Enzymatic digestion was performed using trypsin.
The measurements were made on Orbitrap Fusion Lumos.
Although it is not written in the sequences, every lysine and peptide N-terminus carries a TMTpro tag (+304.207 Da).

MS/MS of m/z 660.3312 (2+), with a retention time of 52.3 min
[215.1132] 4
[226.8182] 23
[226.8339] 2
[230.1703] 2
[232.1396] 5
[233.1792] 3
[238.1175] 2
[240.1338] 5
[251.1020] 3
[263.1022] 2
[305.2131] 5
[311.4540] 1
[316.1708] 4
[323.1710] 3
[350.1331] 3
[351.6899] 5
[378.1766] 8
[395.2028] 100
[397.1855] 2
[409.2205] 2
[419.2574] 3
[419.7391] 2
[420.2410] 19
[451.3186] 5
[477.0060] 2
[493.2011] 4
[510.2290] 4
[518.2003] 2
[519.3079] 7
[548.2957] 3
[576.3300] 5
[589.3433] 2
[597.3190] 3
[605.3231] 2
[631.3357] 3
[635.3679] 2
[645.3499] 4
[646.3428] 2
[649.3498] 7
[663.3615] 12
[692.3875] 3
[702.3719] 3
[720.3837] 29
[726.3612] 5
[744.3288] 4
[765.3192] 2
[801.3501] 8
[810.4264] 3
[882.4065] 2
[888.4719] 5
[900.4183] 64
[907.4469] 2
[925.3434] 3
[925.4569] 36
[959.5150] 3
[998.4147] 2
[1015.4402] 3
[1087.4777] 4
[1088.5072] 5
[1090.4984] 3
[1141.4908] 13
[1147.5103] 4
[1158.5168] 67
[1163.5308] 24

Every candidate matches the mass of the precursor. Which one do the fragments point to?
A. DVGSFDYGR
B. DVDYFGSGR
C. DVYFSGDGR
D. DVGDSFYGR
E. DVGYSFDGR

Candidate A.

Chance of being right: 99%
Marked peaks: 215.1132 [y2-NH3+], 232.1396 [y2+], 263.1022 [internal FD], 305.2131 [cleaved tag], 350.1331 [internal SFD], 378.1766 [y3-NH3+], 395.2028 [y3+], 420.2410 [b1+], 493.2011 [y4-NH3+], 510.2290 [y4+], 519.3079 [b2+], 576.3300 [b3+], 635.3679 [a4+], 645.3499 [b4-H2O+], 663.3615 [b4+], 744.3288 [y6+], 801.3501 [y7+], 810.4264 [b5+], 882.4065 [y8-H2O+], 900.4183 [y8+], 907.4469 [b6-H2O+], 925.4569 [b6+]